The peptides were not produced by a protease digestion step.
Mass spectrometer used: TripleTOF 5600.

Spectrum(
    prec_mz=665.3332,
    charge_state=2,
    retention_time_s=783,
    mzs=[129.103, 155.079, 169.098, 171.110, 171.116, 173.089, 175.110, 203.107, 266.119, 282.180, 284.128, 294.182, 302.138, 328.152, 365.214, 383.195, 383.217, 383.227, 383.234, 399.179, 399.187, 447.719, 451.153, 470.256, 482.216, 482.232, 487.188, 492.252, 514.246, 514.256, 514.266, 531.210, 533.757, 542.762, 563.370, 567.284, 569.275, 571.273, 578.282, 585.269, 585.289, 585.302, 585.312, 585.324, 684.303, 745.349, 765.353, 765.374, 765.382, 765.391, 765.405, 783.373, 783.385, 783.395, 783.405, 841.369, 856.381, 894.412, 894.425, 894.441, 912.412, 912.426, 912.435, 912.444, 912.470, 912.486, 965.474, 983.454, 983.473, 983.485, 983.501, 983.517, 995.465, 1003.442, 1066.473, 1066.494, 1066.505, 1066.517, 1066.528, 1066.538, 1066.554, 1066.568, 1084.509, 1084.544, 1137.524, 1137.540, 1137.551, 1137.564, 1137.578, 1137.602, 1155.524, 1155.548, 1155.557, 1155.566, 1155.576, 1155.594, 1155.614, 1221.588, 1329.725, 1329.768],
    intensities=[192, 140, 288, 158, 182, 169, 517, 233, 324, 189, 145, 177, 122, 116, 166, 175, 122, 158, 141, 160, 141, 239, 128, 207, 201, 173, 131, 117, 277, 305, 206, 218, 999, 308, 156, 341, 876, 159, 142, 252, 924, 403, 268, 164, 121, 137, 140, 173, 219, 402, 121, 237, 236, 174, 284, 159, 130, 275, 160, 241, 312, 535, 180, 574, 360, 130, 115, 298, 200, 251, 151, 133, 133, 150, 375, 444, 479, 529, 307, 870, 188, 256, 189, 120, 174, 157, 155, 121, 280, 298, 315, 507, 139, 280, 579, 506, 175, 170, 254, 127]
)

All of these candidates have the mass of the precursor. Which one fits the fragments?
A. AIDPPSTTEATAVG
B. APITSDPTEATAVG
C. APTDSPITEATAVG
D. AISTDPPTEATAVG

B, which is APITSDPTEATAVG. b and y ions matched: 6 for A, 11 for B, 7 for C and 7 for D.

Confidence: confident
Fragment annotation:
y2 +VG	175.110
b2 +AP	169.098
b3 +I	282.180
b4 +T	383.227
b5 +S	470.256
b6 +D	585.289
b8 +PT	783.385
b9 +E	912.435
b10 +A	983.473
b11 +T	1084.509
b12 +A	1155.557
b4-H2O	365.214
b6-H2O	567.284
b8-H2O	765.374
b9-H2O	894.425
b10-H2O	965.474
b11-H2O	1066.505
b12-H2O	1137.540